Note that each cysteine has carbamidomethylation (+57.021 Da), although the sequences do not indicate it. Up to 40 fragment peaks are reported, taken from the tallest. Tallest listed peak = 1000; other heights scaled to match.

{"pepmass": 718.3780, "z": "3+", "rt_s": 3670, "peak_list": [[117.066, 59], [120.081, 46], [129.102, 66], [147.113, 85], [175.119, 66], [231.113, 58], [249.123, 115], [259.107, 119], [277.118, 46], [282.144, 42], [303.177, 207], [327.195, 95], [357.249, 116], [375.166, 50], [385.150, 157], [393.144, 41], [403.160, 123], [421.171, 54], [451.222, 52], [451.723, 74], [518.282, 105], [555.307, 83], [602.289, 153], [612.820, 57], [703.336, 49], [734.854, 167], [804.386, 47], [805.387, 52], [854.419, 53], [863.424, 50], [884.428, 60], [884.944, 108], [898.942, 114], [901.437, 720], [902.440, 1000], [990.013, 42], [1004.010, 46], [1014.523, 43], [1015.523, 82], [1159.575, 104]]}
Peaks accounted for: y1 +K 147.113, y3 +PL 357.249, b5++ 327.195, b9++ 555.307, b10++ +D 612.820, b12++ +ED 734.854, b15++ +IGS 863.424, b16++ +A 898.942, b18++ +PL 1004.010, y1-H2O 129.102, y18-H2O++ 990.013, b15-H2O++ 854.419
Call: RRKPDEVLDDEDIGSAPLK
P(correct): 0.90
PTMs: none
Chemical formula: C91H153N27O33
Matched intensity: 20%
Backbone bonds with an ion: 7 of 18
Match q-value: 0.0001
Protein match: Basigin (BSG, F6RFP6)
Observed mass: 2152.112 Da
Residues whose order the peaks leave open: R1-D5, E6-D9, E11-D12, I13-S15, P17-L18
Apparently also in the isolation window: EFGSLPTTPSDQR (2+, m/z 717.85): y1 175.119, b2 277.118, y2 303.177, b4 421.171, y5 602.289, y6 703.336, y7 804.386, y8 901.437, y9 1014.523

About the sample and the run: The sample comes from Bos taurus. Conditions of this sample: material: rod outer segment membranes. Digestion was done with trypsin. Recorded with HCD fragmentation (instrument: Orbitrap Exploris 480).